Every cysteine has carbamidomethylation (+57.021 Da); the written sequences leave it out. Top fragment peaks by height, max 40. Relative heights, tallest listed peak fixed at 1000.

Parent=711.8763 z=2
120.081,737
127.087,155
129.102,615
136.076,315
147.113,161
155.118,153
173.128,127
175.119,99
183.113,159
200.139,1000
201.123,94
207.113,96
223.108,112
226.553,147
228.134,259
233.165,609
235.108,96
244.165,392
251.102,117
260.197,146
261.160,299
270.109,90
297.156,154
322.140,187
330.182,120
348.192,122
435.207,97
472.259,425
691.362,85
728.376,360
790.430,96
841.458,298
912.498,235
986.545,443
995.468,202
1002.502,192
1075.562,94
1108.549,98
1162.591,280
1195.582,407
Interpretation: FLSYALGAQPMPK (prob. 99%)
Elemental formula: C67H103N15O17S; Calculated monoisotopic mass: 1421.7377 Da; Explained intensity: 63%; Bond coverage: 8 of 12; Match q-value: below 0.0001; Organism: Fervidobacterium pennivorans; Specificity: one end was not made by the enzyme; Order not shown by the fragments: F1-L2, G7-Q9, P10-M11
Annotation:
120.081,737 (imm F)
127.087,155 (none)
129.102,615 (y1-H2O)
136.076,315 (imm Y)
147.113,161 (y1)
155.118,153 (none)
173.128,127 (int LS-CO)
175.119,99 (none)
183.113,159 (int LS-H2O)
200.139,1000 (none)
201.123,94 (int LS)
207.113,96 (int YA-CO)
223.108,112 (int SY-CO)
226.553,147 (none)
228.134,259 (none)
233.165,609 (a2)
235.108,96 (int YA)
244.165,392 (y2)
251.102,117 (int SY)
260.197,146 (none)
261.160,299 (b2)
270.109,90 (none)
297.156,154 (int AQP)
322.140,187 (int SYA)
330.182,120 (b3-H2O)
348.192,122 (b3)
435.207,97 (none)
472.259,425 (y4)
691.362,85 (none)
728.376,360 (y7)
790.430,96 (none)
841.458,298 (y8)
912.498,235 (y9)
986.545,443 (none)
995.468,202 (none)
1002.502,192 (none)
1075.562,94 (y10)
1108.549,98 (none)
1162.591,280 (y11)
1195.582,407 (none)

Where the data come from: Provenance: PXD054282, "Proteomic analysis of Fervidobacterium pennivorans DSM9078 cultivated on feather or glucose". The material is from Fervidobacterium pennivorans DSM 9078. The sample: strain: DSM 9078; genome: CP003260. Enzyme used for proteolysis: trypsin. Recorded on Orbitrap Exploris 480.